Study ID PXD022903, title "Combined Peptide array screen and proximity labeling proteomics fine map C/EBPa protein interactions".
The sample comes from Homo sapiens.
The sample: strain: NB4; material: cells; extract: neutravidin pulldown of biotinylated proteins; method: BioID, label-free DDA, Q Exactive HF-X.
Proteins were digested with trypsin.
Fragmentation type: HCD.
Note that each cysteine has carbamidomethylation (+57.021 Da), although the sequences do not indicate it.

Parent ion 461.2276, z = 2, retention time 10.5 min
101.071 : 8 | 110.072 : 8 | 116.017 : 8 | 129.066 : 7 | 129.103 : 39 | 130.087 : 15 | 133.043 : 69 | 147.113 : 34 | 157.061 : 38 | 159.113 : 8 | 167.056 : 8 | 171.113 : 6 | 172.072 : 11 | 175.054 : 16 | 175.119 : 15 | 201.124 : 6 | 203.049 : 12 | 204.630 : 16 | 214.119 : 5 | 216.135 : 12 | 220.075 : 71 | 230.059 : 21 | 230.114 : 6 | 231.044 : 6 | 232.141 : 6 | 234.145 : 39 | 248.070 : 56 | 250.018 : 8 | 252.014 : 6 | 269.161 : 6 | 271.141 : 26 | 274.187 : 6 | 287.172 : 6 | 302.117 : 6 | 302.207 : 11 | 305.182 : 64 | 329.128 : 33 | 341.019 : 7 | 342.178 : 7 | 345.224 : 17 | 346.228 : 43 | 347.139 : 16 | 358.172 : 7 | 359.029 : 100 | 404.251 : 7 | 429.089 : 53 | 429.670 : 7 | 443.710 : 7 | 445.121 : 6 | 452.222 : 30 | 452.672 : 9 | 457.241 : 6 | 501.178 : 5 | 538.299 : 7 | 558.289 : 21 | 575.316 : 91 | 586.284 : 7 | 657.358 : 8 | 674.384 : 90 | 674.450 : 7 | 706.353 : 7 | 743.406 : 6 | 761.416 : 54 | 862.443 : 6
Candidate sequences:
1. CSVNGVASK	very high, 99%
Elemental formula: C36H64N12O14S; Monoisotopic mass: 920.4386 Da; Precursor mass error: +2.3 ppm; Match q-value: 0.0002; Protein match: Methylcrotonoyl-CoA carboxylase subunit alpha, mitochondrial (MCCC1, Q96RQ3); Protein positions: 600-608; Protein's organism: Homo sapiens; Order taken from the database: N4-G5
Annotated peaks: y1-H2O = 129.103, y1-NH3 = 130.087, a1 = 133.043, y1 = 147.113, int. VA = 171.113, int. NG = 172.072, int. VN = 214.119, y2-H2O = 216.135, a2 = 220.075, b2-H2O = 230.059, y2 = 234.145, b2 = 248.070, int. VNG = 271.141, y3-H2O = 287.172, y3 = 305.182, b3-H2O = 329.128, int. NGVA = 342.178, b3 = 347.139, int. SVNG = 358.172, y4 = 404.251, prec-H2O++ = 452.222, b5-NH3 = 501.178, y6-NH3 = 558.289, y6 = 575.316, y7-NH3 = 657.358, y7 = 674.384, y8-H2O = 743.406, y8 = 761.416